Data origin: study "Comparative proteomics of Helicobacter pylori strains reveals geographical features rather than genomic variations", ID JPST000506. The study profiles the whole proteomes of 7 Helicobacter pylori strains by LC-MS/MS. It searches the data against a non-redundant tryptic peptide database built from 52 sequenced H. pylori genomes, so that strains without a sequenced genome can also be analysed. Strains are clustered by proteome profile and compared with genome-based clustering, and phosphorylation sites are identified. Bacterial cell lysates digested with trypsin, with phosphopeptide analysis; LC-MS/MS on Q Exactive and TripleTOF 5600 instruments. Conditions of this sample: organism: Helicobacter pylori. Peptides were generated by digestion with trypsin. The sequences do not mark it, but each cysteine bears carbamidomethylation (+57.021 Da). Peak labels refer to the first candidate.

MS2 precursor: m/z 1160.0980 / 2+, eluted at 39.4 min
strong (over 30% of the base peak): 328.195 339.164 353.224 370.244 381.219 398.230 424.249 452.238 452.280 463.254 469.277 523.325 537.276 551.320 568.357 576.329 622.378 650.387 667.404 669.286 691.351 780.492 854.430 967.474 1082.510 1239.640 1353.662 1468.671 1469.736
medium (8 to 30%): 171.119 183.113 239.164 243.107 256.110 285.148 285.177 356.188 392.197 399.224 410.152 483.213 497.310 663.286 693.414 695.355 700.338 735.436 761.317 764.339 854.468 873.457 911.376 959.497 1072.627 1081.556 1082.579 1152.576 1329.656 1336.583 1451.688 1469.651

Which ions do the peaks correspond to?
b4-17 381.219
int VLAD 399.224
y4 463.254
b5 469.277
b6-17 551.320
y5 576.329
b7-17 650.387
b7 667.404
y6 691.351
b8 780.492
y7 854.430
y9 1081.556
y10 1152.576
y11 1239.640
y12 1353.662
y13-17 1451.688
y13 1468.671

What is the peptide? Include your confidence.
GNLLAVVLADNSANLYDITSQK
Est. probability: 0.99

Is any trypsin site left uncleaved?
No.

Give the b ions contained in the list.
b5, b7 and b8.

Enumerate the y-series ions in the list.
y4, y5, y6, y7, y9, y10, y11, y12 and y13.

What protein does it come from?
Plasminogen-binding protein PgbB (pgbB, O25534, Helicobacter pylori), residues 162 to 183.